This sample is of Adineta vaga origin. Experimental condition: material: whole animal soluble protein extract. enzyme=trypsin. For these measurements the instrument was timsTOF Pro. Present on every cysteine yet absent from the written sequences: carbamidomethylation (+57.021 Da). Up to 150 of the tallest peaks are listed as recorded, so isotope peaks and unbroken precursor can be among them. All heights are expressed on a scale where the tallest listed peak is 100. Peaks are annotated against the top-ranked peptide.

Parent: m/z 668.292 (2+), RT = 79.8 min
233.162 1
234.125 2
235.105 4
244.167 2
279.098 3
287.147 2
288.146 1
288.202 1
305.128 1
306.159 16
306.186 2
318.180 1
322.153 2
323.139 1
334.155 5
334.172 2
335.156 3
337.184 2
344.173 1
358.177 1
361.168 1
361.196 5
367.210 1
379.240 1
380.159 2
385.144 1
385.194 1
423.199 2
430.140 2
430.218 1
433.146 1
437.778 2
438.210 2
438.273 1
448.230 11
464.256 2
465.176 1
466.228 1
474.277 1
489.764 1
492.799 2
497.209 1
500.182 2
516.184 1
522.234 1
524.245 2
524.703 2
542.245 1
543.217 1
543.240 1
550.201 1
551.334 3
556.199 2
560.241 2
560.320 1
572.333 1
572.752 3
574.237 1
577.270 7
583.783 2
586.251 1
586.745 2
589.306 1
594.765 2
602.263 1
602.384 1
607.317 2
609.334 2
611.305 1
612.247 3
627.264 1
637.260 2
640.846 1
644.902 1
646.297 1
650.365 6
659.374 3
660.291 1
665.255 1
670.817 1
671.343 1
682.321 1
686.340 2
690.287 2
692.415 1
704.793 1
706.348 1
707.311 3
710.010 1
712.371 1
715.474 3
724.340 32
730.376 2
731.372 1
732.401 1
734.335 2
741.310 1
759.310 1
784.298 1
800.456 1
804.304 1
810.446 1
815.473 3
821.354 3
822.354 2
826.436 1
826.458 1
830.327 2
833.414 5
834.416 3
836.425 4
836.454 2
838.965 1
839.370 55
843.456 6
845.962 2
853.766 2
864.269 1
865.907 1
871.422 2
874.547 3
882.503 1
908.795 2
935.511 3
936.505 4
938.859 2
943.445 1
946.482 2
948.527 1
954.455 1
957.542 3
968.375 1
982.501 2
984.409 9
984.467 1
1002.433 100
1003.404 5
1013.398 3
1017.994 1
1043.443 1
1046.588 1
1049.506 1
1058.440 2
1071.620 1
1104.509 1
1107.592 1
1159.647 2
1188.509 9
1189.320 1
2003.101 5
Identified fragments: 361.20 = y2 +WR | 448.23 = y3 +S | 577.27 = y4 +E | 724.34 = y5 +F | 839.37 = y6 +D | 1002.43 = y7 +Y | 1188.51 = y8 +W | 594.77 = y8^2 | 334.16 = b2 +FW | 497.21 = b3 +Y | 612.25 = b4 +D | 759.31 = b5 +F | 344.17 = y2-NH3 | 430.22 = y3-H2O | 560.24 = y4-NH3 | 707.31 = y5-NH3 | 821.35 = y6-H2O | 984.41 = y7-H2O | 586.25 = y8-NH3^2 | 741.31 = b5-H2O | 306.16 = a2 | 279.10 = YD internal | 465.18 = WYD internal | 335.16 = b2 isotope | 822.35 = y6-H2O isotope
Rank 1: FWYDFESWR
Confidence: confident
Modified residues: none; Formula: C67H78N14O16; Intensity explained: 56%; Cleavages seen: 7 of 8; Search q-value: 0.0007; Precursor neutral mass: 1334.569 Da